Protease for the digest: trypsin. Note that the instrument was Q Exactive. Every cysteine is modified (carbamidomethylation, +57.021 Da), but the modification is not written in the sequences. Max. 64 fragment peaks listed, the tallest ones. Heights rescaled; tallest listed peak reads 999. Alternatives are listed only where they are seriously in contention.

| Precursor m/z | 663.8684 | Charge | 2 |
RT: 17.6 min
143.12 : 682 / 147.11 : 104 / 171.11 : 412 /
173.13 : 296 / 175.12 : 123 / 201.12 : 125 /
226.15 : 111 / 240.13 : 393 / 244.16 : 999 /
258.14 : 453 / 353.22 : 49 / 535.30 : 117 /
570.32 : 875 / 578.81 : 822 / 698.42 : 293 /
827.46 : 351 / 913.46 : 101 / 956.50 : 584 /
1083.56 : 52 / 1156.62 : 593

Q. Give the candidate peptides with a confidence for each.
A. AVSLEEKPTQPK
ID confidence: 99%

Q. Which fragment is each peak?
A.
mz,ion
143.12,a2
147.11,y1
171.11,b2
173.13,SL-CO internal
201.12,SL internal
226.15,y2-H2O
240.13,b3-H2O
244.16,y2
258.14,b3
353.22,b4-H2O
535.30,y9++
570.32,y5
578.81,y10++
698.42,y6
827.46,y7
956.50,y8
1083.56,b10
1156.62,y10

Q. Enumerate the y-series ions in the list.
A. y1, y2, y5, y6, y7, y8, y9 and y10.

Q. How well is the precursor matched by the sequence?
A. The theoretical value, m/z 663.8668, yields a relative error of +2.4 ppm.

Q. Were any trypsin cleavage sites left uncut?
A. Zero missed sites.